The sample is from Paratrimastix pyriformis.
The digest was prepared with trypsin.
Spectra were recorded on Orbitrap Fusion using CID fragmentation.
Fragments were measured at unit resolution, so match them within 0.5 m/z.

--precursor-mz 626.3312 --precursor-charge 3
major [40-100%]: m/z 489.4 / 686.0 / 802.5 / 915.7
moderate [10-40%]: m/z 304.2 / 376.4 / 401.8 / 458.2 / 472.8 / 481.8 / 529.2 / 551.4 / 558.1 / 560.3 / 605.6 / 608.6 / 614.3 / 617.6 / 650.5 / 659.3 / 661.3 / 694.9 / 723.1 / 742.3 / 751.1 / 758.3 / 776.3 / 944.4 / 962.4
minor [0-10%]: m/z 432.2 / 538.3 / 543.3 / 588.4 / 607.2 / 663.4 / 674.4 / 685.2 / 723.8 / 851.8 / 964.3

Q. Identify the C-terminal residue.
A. Arginine, R.

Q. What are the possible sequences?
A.
  (+229.16)-ASATLEIWDTAGQER - 0.90

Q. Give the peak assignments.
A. [(686.0, "b11-H2O²⁺"), (489.4, "y4"), (915.7, "b7"), (802.5, "b6"), (659.3, "y11²⁺ or b10²⁺"), (458.2, "b7²⁺"), (776.3, "y7"), (551.4, "b8²⁺"), (962.4, "y8"), (560.3, "y5 or b4"), (472.8, "y8-H2O²⁺"), (694.9, "b11²⁺"), (661.3, "y6"), (481.8, "y8²⁺"), (650.5, "b10-H2O²⁺ or y11-H2O²⁺"), (304.2, "y2"), (432.2, "y3"), (723.8, "b12²⁺"), (538.3, "y9²⁺"), (851.8, "b14²⁺")]

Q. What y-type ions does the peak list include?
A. y2, y3, y4, y6, y7, y8 and y9.

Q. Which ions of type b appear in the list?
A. b6, b7, b8, b11, b12 and b14.

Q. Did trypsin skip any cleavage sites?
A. The peptide contains none.